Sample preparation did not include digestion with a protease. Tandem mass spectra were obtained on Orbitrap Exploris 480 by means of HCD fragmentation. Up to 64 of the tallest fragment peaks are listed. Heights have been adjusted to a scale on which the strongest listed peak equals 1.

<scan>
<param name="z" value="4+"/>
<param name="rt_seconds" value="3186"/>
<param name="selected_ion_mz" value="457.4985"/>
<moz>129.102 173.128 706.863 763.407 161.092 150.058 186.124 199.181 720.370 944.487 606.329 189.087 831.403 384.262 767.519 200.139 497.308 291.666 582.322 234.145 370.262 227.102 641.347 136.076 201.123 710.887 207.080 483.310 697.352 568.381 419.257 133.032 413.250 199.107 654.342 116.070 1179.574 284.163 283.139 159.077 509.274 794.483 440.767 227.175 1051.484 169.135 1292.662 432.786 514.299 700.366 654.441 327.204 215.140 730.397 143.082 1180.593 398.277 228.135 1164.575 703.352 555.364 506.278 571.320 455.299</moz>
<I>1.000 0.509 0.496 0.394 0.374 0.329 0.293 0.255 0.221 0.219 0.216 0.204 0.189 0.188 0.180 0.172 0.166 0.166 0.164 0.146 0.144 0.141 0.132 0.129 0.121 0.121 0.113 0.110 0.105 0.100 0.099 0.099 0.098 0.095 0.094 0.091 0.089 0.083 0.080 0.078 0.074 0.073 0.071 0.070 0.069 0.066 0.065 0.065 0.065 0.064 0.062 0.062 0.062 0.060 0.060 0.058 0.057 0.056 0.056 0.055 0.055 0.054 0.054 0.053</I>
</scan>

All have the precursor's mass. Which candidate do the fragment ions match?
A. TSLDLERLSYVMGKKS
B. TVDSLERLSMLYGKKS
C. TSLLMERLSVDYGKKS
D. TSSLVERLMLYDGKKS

C fits best. For the b and y ions, the match counts are 5 for A, 5 for B, 10 for C and 5 for D.

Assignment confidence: 0.99
Labelled peaks: 234.145 = y2, 419.257 = y4, 582.322 = y5, 291.666 = y5(2+), 697.352 = y6, 641.347 = y11(2+), 706.863 = y12(2+), 763.407 = y13(2+), 509.274 = y13(3+), 189.087 = b2, 284.163 = b3-18, 161.092 = a2, 136.076 = Imm-Y